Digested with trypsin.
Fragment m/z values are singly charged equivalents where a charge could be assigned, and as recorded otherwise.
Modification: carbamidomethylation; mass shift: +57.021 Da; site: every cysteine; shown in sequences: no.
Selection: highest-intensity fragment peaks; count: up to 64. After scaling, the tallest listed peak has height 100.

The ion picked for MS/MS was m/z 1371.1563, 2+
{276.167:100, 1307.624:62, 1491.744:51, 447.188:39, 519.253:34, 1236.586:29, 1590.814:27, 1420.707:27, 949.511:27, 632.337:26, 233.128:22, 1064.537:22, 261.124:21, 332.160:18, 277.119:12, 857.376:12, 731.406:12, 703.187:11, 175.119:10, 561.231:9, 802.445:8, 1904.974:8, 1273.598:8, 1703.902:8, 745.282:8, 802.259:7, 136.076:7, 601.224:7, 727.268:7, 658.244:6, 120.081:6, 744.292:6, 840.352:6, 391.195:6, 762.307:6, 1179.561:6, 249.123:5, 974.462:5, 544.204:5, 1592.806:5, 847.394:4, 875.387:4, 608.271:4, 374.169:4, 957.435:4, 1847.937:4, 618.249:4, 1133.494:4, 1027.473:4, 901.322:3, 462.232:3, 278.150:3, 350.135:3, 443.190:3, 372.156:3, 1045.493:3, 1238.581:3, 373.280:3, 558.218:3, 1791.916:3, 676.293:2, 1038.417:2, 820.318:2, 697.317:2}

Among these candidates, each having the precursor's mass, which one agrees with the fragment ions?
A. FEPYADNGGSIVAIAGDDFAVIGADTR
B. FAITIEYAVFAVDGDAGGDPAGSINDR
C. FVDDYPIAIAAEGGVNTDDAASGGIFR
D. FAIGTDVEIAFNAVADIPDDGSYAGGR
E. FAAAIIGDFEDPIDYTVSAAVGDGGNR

Answer: A (FEPYADNGGSIVAIAGDDFAVIGADTR).

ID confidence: very strong
Assigned peaks: {"y1": 175.119, "y2": 276.167, "y3": 391.195, "y4": 462.232, "y5": 519.253, "y6": 632.337, "y7": 731.406, "y8": 802.445, "y9": 949.511, "y10": 1064.537, "y11": 1179.561, "y12": 1236.586, "y13": 1307.624, "y14": 1420.707, "y15": 1491.744, "y16": 1590.814, "y17": 1703.902, "y19": 1847.937, "y20": 1904.974, "b2": 277.119, "b3": 374.169, "b5": 608.271, "b10": 1038.417, "b7-NH3": 820.318, "b11-H2O": 1133.494, "a2": 249.123, "int. PY-CO": 233.128, "int. PY": 261.124, "int. PYA": 332.160, "int. YAD": 350.135, "int. PYAD": 447.188, "int. PYADN": 561.231, "int. PYADNG": 618.249, "imm(F)": 120.081, "imm(Y)": 136.076}